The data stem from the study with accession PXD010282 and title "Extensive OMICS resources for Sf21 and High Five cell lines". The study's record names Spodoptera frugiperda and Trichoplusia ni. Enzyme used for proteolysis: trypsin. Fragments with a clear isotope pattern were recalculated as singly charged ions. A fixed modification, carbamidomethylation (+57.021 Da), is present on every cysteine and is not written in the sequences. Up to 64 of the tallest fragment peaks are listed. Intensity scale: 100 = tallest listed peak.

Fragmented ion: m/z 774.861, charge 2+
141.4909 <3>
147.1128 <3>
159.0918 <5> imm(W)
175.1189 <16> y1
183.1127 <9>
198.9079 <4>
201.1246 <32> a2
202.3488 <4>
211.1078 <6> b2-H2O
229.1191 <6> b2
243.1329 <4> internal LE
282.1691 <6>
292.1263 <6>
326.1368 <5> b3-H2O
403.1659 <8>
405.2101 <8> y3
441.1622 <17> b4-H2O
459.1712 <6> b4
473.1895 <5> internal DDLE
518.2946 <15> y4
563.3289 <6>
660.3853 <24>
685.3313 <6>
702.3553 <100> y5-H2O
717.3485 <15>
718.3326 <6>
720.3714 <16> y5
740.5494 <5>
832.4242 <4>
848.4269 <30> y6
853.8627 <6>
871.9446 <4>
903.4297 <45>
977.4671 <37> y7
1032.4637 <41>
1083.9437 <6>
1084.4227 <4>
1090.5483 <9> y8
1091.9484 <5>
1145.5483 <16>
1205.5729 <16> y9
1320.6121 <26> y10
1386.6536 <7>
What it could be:
  EVDDLEQW[Oxidation]ITER [very likely, 90%]
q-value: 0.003 | Measured neutral mass: 1547.707 Da